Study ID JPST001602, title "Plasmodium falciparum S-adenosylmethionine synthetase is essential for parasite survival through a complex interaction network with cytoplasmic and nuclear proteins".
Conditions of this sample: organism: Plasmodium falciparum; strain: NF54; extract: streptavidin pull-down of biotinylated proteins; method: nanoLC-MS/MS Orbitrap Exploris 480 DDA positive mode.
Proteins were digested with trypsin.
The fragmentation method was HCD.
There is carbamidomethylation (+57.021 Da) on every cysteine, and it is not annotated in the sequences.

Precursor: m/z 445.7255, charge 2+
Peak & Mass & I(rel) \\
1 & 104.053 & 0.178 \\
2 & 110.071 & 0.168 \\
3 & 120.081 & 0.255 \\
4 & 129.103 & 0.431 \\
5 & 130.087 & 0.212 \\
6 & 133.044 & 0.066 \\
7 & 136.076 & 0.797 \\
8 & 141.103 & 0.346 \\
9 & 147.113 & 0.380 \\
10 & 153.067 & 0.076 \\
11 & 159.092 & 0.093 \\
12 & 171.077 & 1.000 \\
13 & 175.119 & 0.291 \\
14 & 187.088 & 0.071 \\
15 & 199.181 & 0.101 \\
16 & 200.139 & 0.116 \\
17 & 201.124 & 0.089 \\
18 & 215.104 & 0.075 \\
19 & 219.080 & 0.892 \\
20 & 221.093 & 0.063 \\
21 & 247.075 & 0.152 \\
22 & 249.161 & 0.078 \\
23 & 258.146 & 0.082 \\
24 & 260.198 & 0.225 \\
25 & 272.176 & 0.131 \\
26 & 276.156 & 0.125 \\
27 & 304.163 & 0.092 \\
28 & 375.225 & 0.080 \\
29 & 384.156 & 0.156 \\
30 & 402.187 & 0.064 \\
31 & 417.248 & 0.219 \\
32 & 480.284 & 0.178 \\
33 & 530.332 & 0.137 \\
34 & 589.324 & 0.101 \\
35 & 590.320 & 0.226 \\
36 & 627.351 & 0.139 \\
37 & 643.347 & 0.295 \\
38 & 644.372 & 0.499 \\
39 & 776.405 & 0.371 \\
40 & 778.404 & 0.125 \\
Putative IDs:
- DMNILER, 0.99
Matched intensity: 28% | Bonds covered: 5 of 6 | Observed mass: 889.436 Da | Stretches of unproven order: D1-M2
Peaks accounted for:
mz,ion
104.053,Imm-M
175.119,y1
219.080,a2
247.075,b2
304.163,y2
417.248,y3
530.332,y4
627.351,y5-NH3
644.372,y5